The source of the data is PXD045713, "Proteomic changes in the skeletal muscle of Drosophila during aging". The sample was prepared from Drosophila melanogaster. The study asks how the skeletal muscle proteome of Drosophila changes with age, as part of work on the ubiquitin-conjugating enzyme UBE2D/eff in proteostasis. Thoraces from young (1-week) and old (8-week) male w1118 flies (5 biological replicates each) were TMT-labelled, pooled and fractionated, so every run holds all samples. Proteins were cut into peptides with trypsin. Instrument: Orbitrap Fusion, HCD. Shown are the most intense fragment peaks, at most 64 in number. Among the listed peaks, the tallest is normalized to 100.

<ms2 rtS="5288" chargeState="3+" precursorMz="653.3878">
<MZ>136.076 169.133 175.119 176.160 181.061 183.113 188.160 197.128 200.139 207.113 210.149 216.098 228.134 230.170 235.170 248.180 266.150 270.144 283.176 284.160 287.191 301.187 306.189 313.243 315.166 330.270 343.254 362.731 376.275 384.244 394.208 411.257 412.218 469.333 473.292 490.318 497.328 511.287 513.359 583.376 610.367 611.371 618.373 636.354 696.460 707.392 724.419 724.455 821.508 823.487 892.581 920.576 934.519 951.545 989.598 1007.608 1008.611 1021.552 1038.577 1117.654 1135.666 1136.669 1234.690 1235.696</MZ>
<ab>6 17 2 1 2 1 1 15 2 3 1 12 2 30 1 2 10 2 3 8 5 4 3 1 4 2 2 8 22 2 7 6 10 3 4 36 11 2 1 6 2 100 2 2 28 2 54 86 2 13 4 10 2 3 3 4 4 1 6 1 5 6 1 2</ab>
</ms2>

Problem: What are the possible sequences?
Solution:
1. [TMT6plex]-GPLNIPVSQVAYNK[TMT6plex] | secure

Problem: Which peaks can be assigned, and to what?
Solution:
mz,ion
136.076,imm Y
169.133,PV-CO internal
197.128,PV internal
200.139,LN-CO internal
216.098,SQ internal
228.134,LN internal
230.170,tag ion
266.150,PVS-H2O internal
284.160,PVS internal
287.191,b1+
315.166,VSQ internal
376.275,y1+
384.244,b2+
412.218,PVSQ internal
469.333,a3+
473.292,y2-NH3+
490.318,y2+
497.328,b3+
511.287,PVSQV internal
583.376,a4+
611.371,b4+
636.354,y3-NH3+
696.460,a5+
707.392,y4-NH3+
724.419,y4+
724.455,b5+
821.508,b6+
823.487,y5+
892.581,a7+
920.576,b7+
934.519,y6-NH3+
951.545,y6+
989.598,b8-H2O+
1007.608,b8+
1008.611,b8+ M+1
1021.552,y7-NH3+
1038.577,y7+
1117.654,b9-H2O+
1135.666,b9+
1136.669,b9+ M+1
1234.690,y9+
1235.696,y9+ M+1